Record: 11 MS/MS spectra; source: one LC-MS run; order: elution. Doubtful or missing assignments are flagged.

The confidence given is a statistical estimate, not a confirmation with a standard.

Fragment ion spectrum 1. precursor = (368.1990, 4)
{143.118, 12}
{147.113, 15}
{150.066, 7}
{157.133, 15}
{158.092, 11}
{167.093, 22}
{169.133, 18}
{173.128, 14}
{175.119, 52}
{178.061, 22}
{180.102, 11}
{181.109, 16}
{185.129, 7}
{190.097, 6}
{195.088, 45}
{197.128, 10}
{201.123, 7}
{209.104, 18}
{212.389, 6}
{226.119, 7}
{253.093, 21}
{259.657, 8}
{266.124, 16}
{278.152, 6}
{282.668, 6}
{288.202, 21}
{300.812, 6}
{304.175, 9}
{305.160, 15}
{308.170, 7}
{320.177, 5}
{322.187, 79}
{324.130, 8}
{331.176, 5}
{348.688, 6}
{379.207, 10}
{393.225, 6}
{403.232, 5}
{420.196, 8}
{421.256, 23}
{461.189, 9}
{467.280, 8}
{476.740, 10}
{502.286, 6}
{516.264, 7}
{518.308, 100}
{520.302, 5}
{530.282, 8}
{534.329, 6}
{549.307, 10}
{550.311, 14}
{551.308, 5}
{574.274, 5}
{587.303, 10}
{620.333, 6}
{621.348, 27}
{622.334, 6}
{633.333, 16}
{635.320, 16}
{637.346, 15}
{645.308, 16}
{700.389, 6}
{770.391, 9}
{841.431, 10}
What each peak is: a2 143.118; AL-CO internal 157.133; y1-NH3 158.092; GH-CO internal 167.093; PV-CO internal 169.133; y1 175.119; HA-CO internal 181.109; AL internal 185.129; GH internal 195.088; PV internal 197.128; HA internal 209.104; HD internal 253.093; y4^2+ 259.657; GHA internal 266.124; y2-H2O 304.175; y2-NH3 305.160; b3 308.170; y2 322.187; AHD internal 324.130; b4 379.207; ALHA internal 393.225; y3 421.256; HAHD internal 461.189; b9^2+ 476.740; b10-H2O^2+ 516.264; y4 518.308; y5 633.333; b7 700.389; y6 770.391; y7 841.431
Shortlist: {"IGHALHAHDPVFR": "99%"}
Intensity explained: 65%; Source protein: Phytanoyl-CoA dioxygenase domain-containing protein 1 (Phyhd1, Q5BJP9); Taxon: Rattus norvegicus

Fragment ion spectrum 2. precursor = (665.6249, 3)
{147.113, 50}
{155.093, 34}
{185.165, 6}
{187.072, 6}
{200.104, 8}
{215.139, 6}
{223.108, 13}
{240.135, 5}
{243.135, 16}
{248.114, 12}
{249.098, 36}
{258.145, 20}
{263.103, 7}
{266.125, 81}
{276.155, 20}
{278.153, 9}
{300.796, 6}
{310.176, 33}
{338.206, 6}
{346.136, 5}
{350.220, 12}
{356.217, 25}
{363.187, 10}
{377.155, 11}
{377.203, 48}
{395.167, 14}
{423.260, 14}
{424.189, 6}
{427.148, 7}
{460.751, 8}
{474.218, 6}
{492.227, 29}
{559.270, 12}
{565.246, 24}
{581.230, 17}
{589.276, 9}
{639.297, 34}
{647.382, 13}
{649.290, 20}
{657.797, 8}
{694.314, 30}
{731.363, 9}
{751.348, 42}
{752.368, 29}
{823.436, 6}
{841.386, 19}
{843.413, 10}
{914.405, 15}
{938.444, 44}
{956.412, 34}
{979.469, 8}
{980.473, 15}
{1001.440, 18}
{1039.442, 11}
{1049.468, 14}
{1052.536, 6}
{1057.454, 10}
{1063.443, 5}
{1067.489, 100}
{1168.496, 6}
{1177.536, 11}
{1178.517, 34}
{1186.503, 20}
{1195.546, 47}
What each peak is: y1 147.113; y2-H2O 258.145; y2 276.155; y3 363.187; y5 565.246; y7 751.348; y8 914.405; y9 1001.440; b9-H2O 1063.443
Shortlist: {"EDKHYGYTSYSVSDSEK": "90%"}
Intensity explained: 16%; Source protein: Cathepsin B (Ctsb, P00787); Taxon: Rattus norvegicus

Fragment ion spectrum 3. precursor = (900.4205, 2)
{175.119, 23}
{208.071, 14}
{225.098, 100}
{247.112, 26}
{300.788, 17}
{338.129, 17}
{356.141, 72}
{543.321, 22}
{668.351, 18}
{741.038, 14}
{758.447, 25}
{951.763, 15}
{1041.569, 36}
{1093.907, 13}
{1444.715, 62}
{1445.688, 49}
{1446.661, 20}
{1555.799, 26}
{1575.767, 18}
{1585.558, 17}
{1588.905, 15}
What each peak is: y1 175.119; b2 225.098; b3-H2O 338.129; b3 356.141; y5 668.351; y12 1444.715; y13 1575.767
Shortlist: {"SHMPYTNAMVHEVQR": "90%"}
Intensity explained: 50%; Source protein: Cytochrome P450 2C13, male-specific (Cyp2c13, P20814); Taxon: Rattus norvegicus

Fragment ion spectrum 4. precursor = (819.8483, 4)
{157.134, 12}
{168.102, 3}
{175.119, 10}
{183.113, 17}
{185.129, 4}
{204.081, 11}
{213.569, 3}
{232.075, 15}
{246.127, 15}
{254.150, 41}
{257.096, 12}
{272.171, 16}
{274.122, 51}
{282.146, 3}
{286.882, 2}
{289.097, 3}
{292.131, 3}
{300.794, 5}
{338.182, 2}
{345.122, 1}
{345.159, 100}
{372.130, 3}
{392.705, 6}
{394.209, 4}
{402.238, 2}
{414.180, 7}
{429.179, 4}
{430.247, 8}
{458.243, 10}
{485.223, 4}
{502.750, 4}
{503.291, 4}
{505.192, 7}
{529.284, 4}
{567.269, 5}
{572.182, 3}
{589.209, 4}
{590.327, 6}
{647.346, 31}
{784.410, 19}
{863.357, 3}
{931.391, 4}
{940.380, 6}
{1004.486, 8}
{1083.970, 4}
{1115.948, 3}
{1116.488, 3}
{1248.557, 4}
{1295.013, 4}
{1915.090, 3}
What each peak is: AL-CO internal 157.134; y1 175.119; AL internal 185.129; C(cam)A-CO internal 204.081; C(cam)A internal 232.075; a2 246.127; b2 274.122; C(cam)AG internal 289.097; b3 345.159; y8^2+ 392.705; a4 430.247; b4 458.243; y10^2+ 502.750; y5 503.291; C(cam)ALC(cam) internal 505.192; y11^2+ 567.269; y6 590.327; y7 647.346; y8 784.410; y25^3+ 863.357; y27^3+ 940.380; y10 1004.486; y12 1248.557
Shortlist: {"LC(cam)ALC(cam)AGGNEPAHM(ox)C(cam)AANNDEGYHGSSGALR": "90%"}
Intensity explained: 67%

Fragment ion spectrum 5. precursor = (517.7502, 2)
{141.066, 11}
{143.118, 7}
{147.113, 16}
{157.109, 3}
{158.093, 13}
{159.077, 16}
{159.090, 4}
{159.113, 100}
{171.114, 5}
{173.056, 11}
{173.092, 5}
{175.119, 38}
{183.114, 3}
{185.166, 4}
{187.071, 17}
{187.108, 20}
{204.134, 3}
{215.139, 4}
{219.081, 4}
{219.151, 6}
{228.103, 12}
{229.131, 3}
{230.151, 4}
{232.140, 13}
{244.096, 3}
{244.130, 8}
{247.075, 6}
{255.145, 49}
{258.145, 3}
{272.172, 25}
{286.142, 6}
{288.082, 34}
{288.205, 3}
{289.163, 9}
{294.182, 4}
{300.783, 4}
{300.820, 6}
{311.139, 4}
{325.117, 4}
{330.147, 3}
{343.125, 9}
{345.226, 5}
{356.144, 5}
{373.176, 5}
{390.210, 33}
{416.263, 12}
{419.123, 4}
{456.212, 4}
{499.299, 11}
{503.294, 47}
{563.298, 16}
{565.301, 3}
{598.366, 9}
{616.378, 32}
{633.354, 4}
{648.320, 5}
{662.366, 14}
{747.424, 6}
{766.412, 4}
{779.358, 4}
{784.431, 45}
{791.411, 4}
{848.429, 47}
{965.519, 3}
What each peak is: y1-H2O 157.109; y1-NH3 158.093; b2 173.056; y1 175.119; y2 232.140; b3 288.082; y3 289.163; y4 390.210; b4 419.123; y5 503.294; y6-H2O 598.366; y6 616.378; y7 747.424
Shortlist: {"GDDMLITGGR": "99%"}
Intensity explained: 31%; Source protein: Aldehyde oxidase 3 (Aox3, Q5QE80); Taxon: Rattus norvegicus

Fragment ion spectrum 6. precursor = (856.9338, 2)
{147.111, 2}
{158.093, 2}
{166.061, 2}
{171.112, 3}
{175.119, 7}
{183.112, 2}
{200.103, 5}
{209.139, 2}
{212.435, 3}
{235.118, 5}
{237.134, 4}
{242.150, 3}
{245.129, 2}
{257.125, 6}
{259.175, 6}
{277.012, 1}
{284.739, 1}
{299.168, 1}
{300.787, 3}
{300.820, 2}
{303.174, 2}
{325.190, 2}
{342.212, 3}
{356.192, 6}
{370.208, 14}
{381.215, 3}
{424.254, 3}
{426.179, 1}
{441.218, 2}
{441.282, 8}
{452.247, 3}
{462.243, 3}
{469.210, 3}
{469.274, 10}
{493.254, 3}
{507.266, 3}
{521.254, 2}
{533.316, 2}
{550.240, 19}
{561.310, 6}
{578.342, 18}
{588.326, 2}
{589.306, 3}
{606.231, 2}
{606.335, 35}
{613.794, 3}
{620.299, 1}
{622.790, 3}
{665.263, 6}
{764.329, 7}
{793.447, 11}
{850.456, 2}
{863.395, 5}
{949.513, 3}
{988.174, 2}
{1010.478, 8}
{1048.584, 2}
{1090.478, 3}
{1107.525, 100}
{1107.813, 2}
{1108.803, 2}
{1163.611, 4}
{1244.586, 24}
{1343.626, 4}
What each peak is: y1-NH3 158.093; b2 171.112; y1 175.119; AQ internal 200.103; VH-CO internal 209.139; HP internal 235.118; VH internal 237.134; b3 242.150; PF internal 245.129; GAQ internal 257.125; AQV internal 299.168; y2 303.174; a4 342.212; GAQV internal 356.192; b4 370.208; a5 441.282; b5-NH3 452.247; QVHP internal 462.243; b5 469.274; y4 550.240; a6 578.342; b6-H2O 588.326; b6-NH3 589.306; b6 606.335; y10-H2O^2+ 613.794; y10^2+ 622.790; y5 665.263; y6 764.329; b8 850.456; y7 863.395; b9 949.513; y8 1010.478; b10 1048.584; y9-NH3 1090.478; y9 1107.525; b11 1163.611; y10 1244.586; y11 1343.626
Shortlist: {"LGAQVHPFVVDC(cam)SQR": "99%"}
Intensity explained: 82%

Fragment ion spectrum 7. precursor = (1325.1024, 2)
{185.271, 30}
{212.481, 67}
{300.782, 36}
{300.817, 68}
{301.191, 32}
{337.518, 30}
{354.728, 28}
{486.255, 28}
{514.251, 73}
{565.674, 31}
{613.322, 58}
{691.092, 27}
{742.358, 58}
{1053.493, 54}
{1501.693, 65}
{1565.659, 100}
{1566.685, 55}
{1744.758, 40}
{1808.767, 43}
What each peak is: y3 301.191; a5 486.255; b5 514.251; b6 613.322; b7 742.358; y9 1053.493; y14-CH4SO 1501.693; y14 1565.659; y16-CH4SO 1744.758; y16 1808.767
Shortlist: {"ALAEEVEVQDGPNEDGNM(ox)FMRPGK": "50%", "ALAEEVEVQDGPNEDGNMFM(ox)RPGK": "40%"}
Source protein: Cytochrome c-1 (Cyc1, D3ZFQ8); Taxon: Rattus norvegicus

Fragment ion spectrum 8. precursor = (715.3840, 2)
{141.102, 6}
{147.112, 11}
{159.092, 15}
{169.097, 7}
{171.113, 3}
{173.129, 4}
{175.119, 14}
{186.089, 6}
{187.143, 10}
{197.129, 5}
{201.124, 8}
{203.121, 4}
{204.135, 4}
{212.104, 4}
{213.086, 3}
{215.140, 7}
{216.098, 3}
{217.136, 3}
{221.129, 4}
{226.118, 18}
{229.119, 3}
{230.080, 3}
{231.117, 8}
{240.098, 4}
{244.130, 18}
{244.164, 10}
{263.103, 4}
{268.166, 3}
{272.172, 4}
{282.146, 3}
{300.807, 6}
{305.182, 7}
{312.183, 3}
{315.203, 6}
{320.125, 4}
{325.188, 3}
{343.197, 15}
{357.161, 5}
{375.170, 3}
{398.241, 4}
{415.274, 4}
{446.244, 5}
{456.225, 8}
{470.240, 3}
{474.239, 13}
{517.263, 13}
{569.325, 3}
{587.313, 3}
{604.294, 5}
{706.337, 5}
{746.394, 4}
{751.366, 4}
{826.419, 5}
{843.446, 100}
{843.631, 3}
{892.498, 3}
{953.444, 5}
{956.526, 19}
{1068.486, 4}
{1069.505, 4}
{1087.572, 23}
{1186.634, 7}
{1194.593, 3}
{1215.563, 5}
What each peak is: y1 175.119; VM-CO internal 203.121; b3-H2O 226.118; VM internal 231.117; b3 244.130; y2 312.183; a4 315.203; b4-H2O 325.188; b4 343.197; a5 446.244; b5-H2O 456.225; b5 474.239; b6 587.313; y6 746.394; y7-NH3 826.419; y7 843.446; y8 956.526; y9 1087.572; y10 1186.634
Shortlist: {"GSVVMIPSYALHR": "99%"}
Intensity explained: 55%

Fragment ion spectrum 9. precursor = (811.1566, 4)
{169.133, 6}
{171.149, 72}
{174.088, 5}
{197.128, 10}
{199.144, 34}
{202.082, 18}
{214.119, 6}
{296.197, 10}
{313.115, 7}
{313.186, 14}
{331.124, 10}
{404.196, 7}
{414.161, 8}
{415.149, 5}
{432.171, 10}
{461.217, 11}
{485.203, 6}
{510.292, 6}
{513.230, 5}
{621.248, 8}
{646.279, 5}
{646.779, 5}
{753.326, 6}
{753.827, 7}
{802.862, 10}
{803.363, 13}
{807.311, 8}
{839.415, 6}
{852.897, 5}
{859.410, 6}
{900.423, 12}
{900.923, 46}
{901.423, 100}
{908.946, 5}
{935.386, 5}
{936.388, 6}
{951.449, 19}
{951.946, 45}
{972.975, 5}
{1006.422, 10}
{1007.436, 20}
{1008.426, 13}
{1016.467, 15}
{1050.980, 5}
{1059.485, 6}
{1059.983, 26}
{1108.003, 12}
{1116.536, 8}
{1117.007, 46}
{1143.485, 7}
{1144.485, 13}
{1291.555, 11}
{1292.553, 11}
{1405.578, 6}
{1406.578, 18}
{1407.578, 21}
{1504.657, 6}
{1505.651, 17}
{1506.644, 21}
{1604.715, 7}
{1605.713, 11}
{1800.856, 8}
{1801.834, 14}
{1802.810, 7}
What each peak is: b4 485.203; y22^3+ 839.415; y15^2+ 859.410; y16^2+ 908.946; y17^2+ 972.975
Shortlist: {"(pyro)-QEMLLKPHSHIQVFEGAEDNLPDRDALR": "60%"}
Probably mixed in: VVNSETPVVVDFHAQWC(cam)GPC(cam)K (3+), giving b2 199.144; b3 313.186; y3 404.196; y4 461.217; y5 621.248; y7 935.386; y8 1006.422; y9 1143.485; y11 1405.578; y12 1504.657

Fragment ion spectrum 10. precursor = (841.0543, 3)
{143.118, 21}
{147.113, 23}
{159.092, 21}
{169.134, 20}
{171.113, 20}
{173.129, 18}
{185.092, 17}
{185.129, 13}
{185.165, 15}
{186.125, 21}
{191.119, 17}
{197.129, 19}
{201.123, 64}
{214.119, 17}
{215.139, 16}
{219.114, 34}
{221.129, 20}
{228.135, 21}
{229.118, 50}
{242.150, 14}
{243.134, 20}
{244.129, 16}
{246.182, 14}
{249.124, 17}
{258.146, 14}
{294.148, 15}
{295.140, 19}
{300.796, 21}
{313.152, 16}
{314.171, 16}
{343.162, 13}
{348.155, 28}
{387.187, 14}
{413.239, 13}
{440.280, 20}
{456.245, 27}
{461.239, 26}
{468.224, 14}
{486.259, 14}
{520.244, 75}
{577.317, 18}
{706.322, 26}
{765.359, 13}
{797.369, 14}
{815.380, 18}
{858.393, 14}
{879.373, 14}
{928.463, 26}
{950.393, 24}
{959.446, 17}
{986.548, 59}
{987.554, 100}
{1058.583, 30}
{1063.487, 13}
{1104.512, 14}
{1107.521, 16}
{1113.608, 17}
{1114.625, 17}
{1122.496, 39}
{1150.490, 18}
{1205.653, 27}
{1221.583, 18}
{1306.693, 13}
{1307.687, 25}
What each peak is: a2 143.118; y1 147.113; Imm-W 159.092; b2 171.113; b3 228.135; y2 294.148; PSQ-H2O internal 295.140; PSQ internal 313.152; GLES internal 387.187; LGLE internal 413.239; y4-CH4SO 456.245; y4 520.244; y5 706.322; b8-H2O 797.369; b8 815.380; b9 928.463; y7 950.393; y8 1063.487
Shortlist: {"GLGLESEELPSQMSIEDWPEM(ox)K": "99%"}
Intensity explained: 28%; Source protein: Alpha-methylacyl-CoA racemase (Amacr, P70473); Taxon: Rattus norvegicus

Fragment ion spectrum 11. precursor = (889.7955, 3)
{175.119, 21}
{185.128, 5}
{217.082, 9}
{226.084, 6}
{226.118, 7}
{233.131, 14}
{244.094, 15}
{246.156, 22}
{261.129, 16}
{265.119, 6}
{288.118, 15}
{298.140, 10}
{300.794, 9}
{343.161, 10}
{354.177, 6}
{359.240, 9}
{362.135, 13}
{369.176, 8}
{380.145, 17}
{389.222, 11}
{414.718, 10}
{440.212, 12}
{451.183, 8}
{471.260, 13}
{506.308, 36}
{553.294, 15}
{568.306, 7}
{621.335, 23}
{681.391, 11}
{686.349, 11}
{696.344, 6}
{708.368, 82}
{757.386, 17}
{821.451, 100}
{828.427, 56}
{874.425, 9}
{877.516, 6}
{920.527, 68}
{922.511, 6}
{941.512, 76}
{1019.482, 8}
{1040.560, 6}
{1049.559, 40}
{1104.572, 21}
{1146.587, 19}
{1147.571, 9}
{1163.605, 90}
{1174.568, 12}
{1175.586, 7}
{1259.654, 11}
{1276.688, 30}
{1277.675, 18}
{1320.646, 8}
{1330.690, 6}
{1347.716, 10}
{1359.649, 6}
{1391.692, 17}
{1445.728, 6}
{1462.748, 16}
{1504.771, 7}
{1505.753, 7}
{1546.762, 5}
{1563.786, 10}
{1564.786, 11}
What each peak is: y1 175.119; AL internal 185.128; TD internal 217.082; NE-H2O internal 226.084; a2 233.131; NE internal 244.094; y2 246.156; b2 261.129; YT internal 265.119; TDA internal 288.118; PAE internal 298.140; NEV internal 343.161; y3 359.240; YTD-H2O internal 362.135; PAEA internal 369.176; YTD internal 380.145; b3 389.222; b8^2+ 414.718; PAEAA internal 440.212; YTDA internal 451.183; b9^2+ 471.260; y4 506.308; PAEAAL internal 553.294; y5 621.335; b6 686.349; b13^2+ 696.344; y6 708.368; b7 757.386; y7 821.451; b8 828.427; b16^2+ 874.425; b9-CH4SO 877.516; y8 920.527; b9 941.512; y9 1049.559; b10 1104.572; y10-NH3 1146.587; y10 1163.605; y11-NH3 1259.654; y11 1276.688; b12 1320.646; y12-NH3 1330.690; y12 1347.716; b13 1391.692; y13-NH3 1445.728; y13 1462.748; b14 1504.771; y14-NH3 1546.762; y14 1563.786; y14 iso1 1564.786
Shortlist: {"M(ox)LKPAEAALYTDALNEVISDFIAR": "99%"}
Intensity explained: 90%; Source protein: Sterol 26-hydroxylase, mitochondrial (Cyp27a1, P17178); Taxon: Rattus norvegicus

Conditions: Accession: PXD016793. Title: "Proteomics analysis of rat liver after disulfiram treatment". Origin (species): Rattus norvegicus. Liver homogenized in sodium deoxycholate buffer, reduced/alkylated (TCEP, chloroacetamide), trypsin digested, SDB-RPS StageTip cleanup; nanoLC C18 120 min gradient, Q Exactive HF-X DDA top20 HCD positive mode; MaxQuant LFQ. Conditions of this sample: strain: Sprague-Dawley; material: liver; treatment: none (standard diet alone); dose: 0 mg/kg body weight; medium: standard diet; time: 12 weeks. The peptides come from proteins digested with trypsin. Frag. method: HCD.